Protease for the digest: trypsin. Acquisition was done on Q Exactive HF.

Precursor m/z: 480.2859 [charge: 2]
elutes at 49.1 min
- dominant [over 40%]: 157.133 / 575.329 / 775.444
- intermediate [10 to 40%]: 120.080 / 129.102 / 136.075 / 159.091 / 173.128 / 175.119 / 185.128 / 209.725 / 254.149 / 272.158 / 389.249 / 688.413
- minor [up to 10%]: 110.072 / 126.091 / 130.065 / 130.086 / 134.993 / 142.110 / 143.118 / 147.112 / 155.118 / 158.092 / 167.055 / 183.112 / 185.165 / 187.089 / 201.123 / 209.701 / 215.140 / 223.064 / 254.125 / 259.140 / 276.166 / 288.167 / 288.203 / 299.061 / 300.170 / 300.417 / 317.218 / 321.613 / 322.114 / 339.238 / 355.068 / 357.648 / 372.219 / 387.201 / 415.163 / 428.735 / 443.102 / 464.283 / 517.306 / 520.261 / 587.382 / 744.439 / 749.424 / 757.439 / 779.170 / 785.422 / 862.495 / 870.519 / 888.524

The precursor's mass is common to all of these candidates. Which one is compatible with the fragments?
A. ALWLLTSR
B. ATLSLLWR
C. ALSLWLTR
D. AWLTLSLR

ALSLWLTR, option C. In terms of matched b and y ions, the counts are 4 for A, 2 for B, 10 for C and 3 for D.

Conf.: 99%
Annotation: 775.444 is y6 | 157.133 is a2 | 575.329 is y4 | 185.128 is b2 | 173.128 is LS-CO internal | 688.413 is y5 | 175.119 is y1 | 389.249 is y3 | 159.091 is imm(W) | 254.149 is b3-H2O | 272.158 is b3 | 276.166 is y2 | 387.201 is SLW internal | 201.123 is LS internal | 259.140 is y2-NH3 | 372.219 is y3-NH3 | 300.170 is LW internal | 158.092 is y1-NH3 | 183.112 is LS-H2O internal | 888.524 is y7 | 288.167 is y4++ | 870.519 is y7-H2O | 757.439 is y6-H2O | 215.140 is LT internal